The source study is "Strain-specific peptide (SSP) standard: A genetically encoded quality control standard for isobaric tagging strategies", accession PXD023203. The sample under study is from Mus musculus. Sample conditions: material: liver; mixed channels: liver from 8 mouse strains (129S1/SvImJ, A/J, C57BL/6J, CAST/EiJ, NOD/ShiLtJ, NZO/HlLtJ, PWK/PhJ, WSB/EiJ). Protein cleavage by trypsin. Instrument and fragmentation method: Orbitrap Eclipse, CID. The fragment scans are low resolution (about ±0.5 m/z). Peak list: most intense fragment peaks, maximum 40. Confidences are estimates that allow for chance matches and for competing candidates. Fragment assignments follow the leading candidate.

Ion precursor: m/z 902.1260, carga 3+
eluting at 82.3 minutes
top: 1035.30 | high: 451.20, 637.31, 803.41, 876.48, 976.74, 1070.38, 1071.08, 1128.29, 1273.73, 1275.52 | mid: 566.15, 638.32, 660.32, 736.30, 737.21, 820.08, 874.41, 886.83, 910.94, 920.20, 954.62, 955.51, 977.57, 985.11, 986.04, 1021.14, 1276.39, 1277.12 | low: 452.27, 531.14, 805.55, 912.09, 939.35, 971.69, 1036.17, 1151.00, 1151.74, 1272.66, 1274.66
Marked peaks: 451.20 [y1], 566.15 [y2], 637.31 [y3], 736.30 [y4], 954.62 [y6], 985.11 [b14²⁺], 1070.38 [b16²⁺], 638.32 [y3 M+1]
First choice: (tmtpro)-FHTVRDEECSELSMVADK(tmtpro)
Reliability: 0.75
Observed mass: 2703.356 Da